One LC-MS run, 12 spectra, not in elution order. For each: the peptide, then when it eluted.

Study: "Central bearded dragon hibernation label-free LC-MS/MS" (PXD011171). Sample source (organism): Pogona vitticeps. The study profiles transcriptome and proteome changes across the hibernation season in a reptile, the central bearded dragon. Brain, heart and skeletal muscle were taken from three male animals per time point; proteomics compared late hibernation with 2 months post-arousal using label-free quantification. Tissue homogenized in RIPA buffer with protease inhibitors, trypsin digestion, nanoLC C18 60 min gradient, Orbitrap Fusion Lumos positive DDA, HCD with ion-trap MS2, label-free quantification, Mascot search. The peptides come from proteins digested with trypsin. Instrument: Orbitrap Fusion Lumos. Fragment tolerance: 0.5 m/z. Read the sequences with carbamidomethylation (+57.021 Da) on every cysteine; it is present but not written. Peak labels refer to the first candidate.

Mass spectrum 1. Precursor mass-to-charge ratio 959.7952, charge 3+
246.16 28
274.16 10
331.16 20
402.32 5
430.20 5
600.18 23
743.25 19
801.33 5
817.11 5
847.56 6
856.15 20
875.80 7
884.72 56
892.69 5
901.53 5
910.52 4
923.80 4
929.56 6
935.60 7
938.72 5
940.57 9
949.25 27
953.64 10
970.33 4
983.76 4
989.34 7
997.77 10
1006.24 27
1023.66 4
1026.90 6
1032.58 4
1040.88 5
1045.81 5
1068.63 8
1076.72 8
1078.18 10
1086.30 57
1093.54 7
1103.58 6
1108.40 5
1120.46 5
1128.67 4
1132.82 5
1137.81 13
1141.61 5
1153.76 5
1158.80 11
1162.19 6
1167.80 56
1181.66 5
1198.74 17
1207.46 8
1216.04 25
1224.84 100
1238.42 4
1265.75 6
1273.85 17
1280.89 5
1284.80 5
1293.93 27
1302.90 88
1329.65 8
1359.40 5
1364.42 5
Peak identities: 801.33 y(7), 929.56 y(8), 1198.74 y(10), 600.18 y(10)^2, 743.25 y(13)^2, 856.15 y(15)^2, 884.72 y(16)^2, 949.25 y(17)^2, 1006.24 y(18)^2, 1086.30 y(19)^2, 1167.80 y(20)^2, 1224.84 y(21)^2, 1302.90 y(23)^2, 1359.40 y(24)^2, 274.16 b(2), 331.16 b(3), 430.20 b(4), 1068.63 y(9)-NH3, 1181.66 y(10)-NH3, 1158.80 y(20)-H2O^2, 1293.93 y(23)-H2O^2, 1137.81 b(20)-H2O^2, 246.16 a(2), 1216.04 y(21)-H2O^2 or y(21)-NH3^2
Rank 1: CIGVNYCNEGPEGNDIRKTNVAQIR
How sure: 99%
Other possibilities: nothing close
Retention time: 45.6 min

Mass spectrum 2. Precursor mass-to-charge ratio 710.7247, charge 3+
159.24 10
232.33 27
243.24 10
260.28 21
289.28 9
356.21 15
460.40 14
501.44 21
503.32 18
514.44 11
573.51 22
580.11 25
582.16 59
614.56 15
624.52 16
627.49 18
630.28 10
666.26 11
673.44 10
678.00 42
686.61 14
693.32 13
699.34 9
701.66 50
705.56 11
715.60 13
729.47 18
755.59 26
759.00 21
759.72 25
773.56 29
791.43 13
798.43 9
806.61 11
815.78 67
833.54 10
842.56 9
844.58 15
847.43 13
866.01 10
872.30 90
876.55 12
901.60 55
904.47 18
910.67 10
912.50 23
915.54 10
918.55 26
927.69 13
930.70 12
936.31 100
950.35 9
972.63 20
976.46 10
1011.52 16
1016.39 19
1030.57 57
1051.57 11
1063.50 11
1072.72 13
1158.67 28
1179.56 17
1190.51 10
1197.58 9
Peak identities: 232.33 y(2), 460.40 y(4), 573.51 y(5), 686.61 y(6), 773.56 y(7), 844.58 y(8), 901.60 y(9), 1030.57 y(10), 1158.67 y(11), 580.11 y(11)^2, 701.66 y(14)^2, 759.00 y(15)^2, 815.78 y(16)^2, 872.30 y(17)^2, 582.16 y(17)^3, 936.31 y(18)^2, 1016.39 y(19)^2, 678.00 y(19)^3, 260.28 b(2), 501.44 b(4), 614.56 b(5), 729.47 b(6), 972.63 b(9), 950.35 b(18)^2, 755.59 y(7)-H2O, 798.43 b(7)-H2O
Rank 1: VCKLIDSGVKEGASLLLDGR
How sure: 99%
Other possibilities: nothing close
Retention time: 56.8 min

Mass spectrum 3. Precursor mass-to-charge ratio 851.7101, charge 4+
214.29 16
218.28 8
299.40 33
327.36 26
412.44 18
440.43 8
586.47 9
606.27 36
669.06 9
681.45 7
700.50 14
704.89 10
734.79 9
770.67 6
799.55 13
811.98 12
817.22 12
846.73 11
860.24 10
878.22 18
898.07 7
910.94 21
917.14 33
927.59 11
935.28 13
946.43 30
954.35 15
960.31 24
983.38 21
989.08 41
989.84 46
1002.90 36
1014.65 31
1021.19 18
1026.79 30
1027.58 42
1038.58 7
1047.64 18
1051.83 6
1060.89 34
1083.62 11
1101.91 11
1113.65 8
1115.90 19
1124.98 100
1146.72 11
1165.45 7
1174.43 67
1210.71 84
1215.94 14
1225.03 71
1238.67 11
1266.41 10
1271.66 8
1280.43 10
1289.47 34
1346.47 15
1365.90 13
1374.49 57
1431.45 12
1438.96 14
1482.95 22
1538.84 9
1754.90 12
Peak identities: 218.28 y(2), 586.47 y(5), 700.50 y(6), 799.55 y(7), 927.59 y(8), 1014.65 y(9), 1113.65 y(10), 1210.71 y(11), 606.27 y(11)^2, 910.94 y(16)^2, 946.43 y(17)^2, 1002.90 y(18)^2, 669.06 y(18)^3, 1124.98 y(20)^2, 1174.43 y(21)^2, 1225.03 y(22)^2, 817.22 y(22)^3, 1289.47 y(23)^2, 860.24 y(23)^3, 1346.47 y(24)^2, 898.07 y(24)^3, 1374.49 y(25)^2, 917.14 y(25)^3, 960.31 y(26)^3, 1482.95 y(27)^2, 989.08 y(27)^3, 1026.79 y(28)^3, 1083.62 y(30)^3, 214.29 b(3), 327.36 b(4), 440.43 b(5), 1115.90 y(20)-H2O^2, 1165.45 y(21)-H2O^2, 1215.94 y(22)-H2O^2, 1280.43 y(23)-H2O^2, 1365.90 y(25)-H2O^2, 412.44 a(5)
Rank 1: GVGIISEGNETVEDIALRLNIPVSQVNPRDAK
How sure: 99%
Other possibilities: nothing close
Retention time: 64.1 min

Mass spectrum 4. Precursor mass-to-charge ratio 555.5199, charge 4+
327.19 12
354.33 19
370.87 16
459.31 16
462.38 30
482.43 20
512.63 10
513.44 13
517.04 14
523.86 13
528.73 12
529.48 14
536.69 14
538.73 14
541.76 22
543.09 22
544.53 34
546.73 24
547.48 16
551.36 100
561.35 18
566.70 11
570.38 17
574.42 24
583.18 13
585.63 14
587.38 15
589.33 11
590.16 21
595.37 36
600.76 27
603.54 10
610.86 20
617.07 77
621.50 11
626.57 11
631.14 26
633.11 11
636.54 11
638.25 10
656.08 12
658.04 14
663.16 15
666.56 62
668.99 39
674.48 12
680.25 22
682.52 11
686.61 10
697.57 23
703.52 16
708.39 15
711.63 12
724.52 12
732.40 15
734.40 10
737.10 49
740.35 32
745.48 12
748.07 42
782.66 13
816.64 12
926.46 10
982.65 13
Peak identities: 482.43 y(4), 595.37 y(5), 666.56 y(6), 574.42 y(10)^2, 631.14 y(11)^2, 748.07 y(13)^2, 816.64 y(14)^2, 617.07 y(16)^3, 668.99 y(18)^3, 570.38 b(6)-H2O, 551.36 prec-H2O^4
Rank 1: QSGVTDHYALDDNHALHVAR
How sure: 99%
Other possibilities: nothing close
Retention time: 41.8 min

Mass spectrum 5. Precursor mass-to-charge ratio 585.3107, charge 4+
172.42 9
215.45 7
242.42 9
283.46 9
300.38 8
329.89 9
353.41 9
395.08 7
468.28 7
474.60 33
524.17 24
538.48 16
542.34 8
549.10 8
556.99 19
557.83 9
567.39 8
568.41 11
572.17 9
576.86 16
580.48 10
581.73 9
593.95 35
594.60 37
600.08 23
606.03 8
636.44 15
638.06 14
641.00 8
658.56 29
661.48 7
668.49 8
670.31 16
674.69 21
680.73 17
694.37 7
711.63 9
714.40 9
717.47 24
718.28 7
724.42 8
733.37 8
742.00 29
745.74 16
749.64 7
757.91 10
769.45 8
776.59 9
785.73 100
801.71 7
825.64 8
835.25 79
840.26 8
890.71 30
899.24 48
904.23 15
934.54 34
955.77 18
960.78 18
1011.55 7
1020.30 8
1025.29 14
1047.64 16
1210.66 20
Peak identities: 658.56 y(6), 329.89 y(6)^2, 934.54 y(8), 1047.64 y(9), 1210.66 y(10), 606.03 y(10)^2, 742.00 y(13)^2, 785.73 y(14)^2, 835.25 y(15)^2, 899.24 y(16)^2, 955.77 y(17)^2, 1020.30 y(18)^2, 680.73 y(18)^3, 542.34 b(5), 670.31 b(6), 769.45 b(7), 776.59 b(14)^2 or y(14)-H2O^2
Rank 1: NGQEIQVSGSKYIFEALGNKR
How sure: 99%
Other possibilities: nothing close
Retention time: 55.7 min

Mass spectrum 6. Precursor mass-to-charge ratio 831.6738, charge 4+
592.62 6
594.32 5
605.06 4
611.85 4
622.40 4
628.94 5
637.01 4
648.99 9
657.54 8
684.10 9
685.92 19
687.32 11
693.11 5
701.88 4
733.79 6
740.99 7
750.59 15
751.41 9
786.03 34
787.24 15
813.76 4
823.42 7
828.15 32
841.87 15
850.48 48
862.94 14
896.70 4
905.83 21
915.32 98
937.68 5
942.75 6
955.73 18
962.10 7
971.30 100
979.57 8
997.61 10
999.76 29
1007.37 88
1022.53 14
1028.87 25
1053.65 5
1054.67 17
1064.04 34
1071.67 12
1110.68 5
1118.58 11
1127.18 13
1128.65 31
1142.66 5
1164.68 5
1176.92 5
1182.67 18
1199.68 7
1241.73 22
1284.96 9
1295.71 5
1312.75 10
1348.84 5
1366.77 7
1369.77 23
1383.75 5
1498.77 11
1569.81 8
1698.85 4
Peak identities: 999.76 y(8), 1128.65 y(9), 1241.73 y(10), 1369.77 y(12), 1498.77 y(13), 1569.81 y(14), 1698.85 y(15), 971.30 y(17)^2, 1127.18 y(20)^2, 1176.92 y(21)^2, 828.15 y(22)^3, 1284.96 y(23)^2, 1348.84 y(24)^2, 1071.67 b(9), 1199.68 b(10), 1383.75 b(12), 813.76 b(14)^2, 1110.68 y(9)-H2O, 962.10 y(17)-H2O^2, 1053.65 b(9)-H2O, 1182.67 b(10)-NH3, 1366.77 b(12)-NH3, 997.61 b(18)-H2O^2 or y(18)-H2O^2, 1312.75 y(11) or b(11)
Rank 1: QIEQEKSEVQLALEEAEGALEHEESKTLR
How sure: 99%
Other possibilities: nothing close
Retention time: 64.0 min

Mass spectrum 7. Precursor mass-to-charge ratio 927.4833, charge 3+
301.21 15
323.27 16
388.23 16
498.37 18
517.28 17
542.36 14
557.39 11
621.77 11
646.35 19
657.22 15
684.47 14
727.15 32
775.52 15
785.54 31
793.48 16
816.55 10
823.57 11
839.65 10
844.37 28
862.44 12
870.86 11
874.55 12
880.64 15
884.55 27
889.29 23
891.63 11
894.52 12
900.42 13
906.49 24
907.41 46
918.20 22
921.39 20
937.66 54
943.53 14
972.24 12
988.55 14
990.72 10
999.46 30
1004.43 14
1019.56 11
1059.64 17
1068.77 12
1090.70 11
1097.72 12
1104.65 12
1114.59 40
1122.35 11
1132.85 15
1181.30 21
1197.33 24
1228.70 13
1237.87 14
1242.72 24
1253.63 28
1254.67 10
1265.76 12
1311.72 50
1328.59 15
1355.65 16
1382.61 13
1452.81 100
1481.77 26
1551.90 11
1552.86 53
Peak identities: 498.37 y(4), 684.47 y(6), 785.54 y(7), 884.55 y(8), 999.46 y(9), 1114.59 y(10), 1242.72 y(11), 1355.65 y(12), 1452.81 y(13), 727.15 y(13)^2, 1551.90 y(14), 937.66 y(17)^2, 1132.85 y(20)^2, 1197.33 y(21)^2, 1265.76 y(22)^2, 844.37 y(22)^3, 388.23 b(3), 517.28 b(4), 646.35 b(5), 907.41 b(7), 1004.43 b(8), 1328.59 b(11), 891.63 b(15)^2, 1311.72 b(11)-NH3, 889.29 y(16)^2 or b(7)-H2O
Rank 1: SYHEEFNPPKVPLKDDVTGEPLIR
How sure: 99%
Other possibilities: nothing close
Retention time: 51.6 min

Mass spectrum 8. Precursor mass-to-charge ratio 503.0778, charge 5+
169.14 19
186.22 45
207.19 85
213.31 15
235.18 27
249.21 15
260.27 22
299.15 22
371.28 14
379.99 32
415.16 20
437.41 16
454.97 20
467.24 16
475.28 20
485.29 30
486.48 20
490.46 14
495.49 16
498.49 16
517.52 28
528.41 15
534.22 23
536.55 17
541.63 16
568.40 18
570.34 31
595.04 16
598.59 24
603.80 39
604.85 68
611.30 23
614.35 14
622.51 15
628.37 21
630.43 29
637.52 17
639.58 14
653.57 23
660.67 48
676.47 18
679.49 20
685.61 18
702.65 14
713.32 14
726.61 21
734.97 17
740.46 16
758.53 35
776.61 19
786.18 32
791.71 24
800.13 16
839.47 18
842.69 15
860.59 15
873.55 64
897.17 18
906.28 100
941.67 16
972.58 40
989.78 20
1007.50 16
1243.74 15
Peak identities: 260.27 y(2), 517.52 y(4), 758.53 y(7), 379.99 y(7)^2, 873.55 y(8), 437.41 y(8)^2, 972.58 y(9), 536.55 y(10)^2, 1243.74 y(12), 622.51 y(12)^2, 726.61 y(14)^2, 800.13 y(15)^2, 660.67 y(19)^3, 235.18 b(2), 685.61 b(13)^2, 371.28 y(3)-H2O, 676.47 b(13)-H2O^2, 207.19 a(2), 628.37 y(18)^3 or b(19)^3, 630.43 y(5) or b(6), 897.17 b(18)-H2O^2 or y(17)-H2O^2, 906.28 y(17)^2 or b(18)^2, 941.67 y(18)^2 or b(19)^2
Rank 1: AYIGKPAPDFHATAVVDGAIKEIK
How sure: 99%
Other possibilities: nothing close
Retention time: 54.3 min

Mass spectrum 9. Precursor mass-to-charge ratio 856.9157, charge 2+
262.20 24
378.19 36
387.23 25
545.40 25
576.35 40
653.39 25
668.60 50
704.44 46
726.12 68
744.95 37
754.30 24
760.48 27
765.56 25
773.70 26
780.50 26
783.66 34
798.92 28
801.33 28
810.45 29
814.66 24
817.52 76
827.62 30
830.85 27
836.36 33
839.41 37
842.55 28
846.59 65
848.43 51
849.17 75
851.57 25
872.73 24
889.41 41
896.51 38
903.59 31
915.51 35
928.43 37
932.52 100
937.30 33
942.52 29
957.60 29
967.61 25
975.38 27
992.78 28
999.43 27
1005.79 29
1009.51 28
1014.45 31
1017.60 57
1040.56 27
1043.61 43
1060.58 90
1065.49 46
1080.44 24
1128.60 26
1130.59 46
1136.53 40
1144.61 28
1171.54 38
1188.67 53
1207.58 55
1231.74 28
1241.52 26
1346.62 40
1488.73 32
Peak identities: 262.20 y(2), 576.35 y(5), 704.44 y(6), 817.52 y(7), 932.52 y(8), 1060.58 y(9), 1188.67 y(10), 668.60 y(11)^2, 726.12 y(12)^2, 783.66 y(13)^2, 378.19 b(3), 653.39 b(5), 896.51 b(7), 1009.51 b(8)
Rank 1: FDDFQKDLKANESR
How sure: 99%
Other possibilities: nothing close
Retention time: 43.4 min

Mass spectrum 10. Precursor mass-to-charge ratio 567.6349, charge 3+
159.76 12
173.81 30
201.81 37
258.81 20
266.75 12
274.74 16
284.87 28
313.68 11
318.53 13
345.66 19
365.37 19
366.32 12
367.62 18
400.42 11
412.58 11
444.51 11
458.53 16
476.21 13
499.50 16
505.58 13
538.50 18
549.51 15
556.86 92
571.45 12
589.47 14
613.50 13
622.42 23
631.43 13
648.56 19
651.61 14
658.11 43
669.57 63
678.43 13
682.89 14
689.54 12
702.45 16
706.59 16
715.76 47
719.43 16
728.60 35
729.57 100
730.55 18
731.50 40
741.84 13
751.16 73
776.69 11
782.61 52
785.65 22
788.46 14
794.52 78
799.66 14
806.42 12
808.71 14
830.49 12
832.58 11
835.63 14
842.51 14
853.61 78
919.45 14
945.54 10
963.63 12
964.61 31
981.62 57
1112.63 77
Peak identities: 499.50 y(4), 669.57 y(6), 782.61 y(7), 853.61 y(8), 981.62 y(9), 1112.63 y(10), 556.86 y(10)^2, 622.42 y(11)^2, 658.11 y(12)^2, 715.76 y(13)^2, 751.16 y(14)^2, 794.52 y(15)^2, 589.47 b(6), 919.45 b(9), 835.63 y(8)-H2O, 963.63 y(9)-H2O, 785.65 y(15)-H2O^2, 702.45 b(7)-H2O
Rank 1: LSADAMMQALLGSKHK
How sure: 99%
Other possibilities: nothing close
Retention time: 58.1 min

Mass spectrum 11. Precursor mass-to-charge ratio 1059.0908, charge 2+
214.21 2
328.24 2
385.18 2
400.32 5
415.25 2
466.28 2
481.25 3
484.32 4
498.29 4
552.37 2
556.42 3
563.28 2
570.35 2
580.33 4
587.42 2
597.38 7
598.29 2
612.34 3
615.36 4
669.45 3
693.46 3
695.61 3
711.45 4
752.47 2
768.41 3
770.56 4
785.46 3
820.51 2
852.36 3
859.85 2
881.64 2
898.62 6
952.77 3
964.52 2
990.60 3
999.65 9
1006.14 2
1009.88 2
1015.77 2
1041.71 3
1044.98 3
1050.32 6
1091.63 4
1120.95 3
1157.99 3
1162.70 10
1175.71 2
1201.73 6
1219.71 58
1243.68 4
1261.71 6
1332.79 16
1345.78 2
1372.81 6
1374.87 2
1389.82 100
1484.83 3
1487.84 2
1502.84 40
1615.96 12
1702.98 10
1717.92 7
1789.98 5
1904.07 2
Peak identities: 400.32 y(4), 556.42 y(5), 669.45 y(6), 770.56 y(7), 999.65 y(9), 1162.70 y(10), 1219.71 y(11), 1332.79 y(12), 1389.82 y(13), 695.61 y(13)^2, 1502.84 y(14), 1615.96 y(15), 1702.98 y(16), 1789.98 y(17), 1904.07 y(18), 952.77 y(18)^2, 214.21 b(2), 328.24 b(3), 415.25 b(4), 615.36 b(6), 785.46 b(8), 1717.92 b(16), 752.47 y(7)-H2O, 1372.81 y(13)-NH3, 1484.83 y(14)-H2O, 484.32 b(5)-H2O, 597.38 b(6)-H2O, 711.45 b(7)-NH3, 768.41 b(8)-NH3, 587.42 a(6), 1050.32 prec-H2O^2
Rank 1: VNNSSLIGIGYTQTLRPGVK
How sure: 99%
Other possibilities: nothing close
Retention time: 53.0 min

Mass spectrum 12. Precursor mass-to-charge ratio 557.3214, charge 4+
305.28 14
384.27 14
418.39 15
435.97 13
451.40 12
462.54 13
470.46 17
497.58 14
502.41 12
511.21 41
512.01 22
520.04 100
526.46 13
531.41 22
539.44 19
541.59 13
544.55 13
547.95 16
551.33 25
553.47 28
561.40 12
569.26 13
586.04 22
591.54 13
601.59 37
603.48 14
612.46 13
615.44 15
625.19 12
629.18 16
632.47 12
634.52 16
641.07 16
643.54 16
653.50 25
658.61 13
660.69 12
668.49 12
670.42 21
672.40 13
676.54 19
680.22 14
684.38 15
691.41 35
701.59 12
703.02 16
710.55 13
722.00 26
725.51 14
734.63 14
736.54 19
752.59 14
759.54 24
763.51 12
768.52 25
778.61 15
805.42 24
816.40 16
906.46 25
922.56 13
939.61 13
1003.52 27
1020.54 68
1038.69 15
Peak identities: 305.28 y(3), 418.39 y(4), 531.41 y(5), 691.41 y(6), 805.42 y(7), 906.46 y(8), 1020.54 y(9), 1038.69 b(10), 520.04 b(10)^2, 1003.52 y(9)-NH3, 768.52 b(7) or b(15)^2
Rank 1: KTVKVIVVGNPANTNCLIASK
How sure: 99%
Other possibilities: nothing close
Retention time: 46.5 min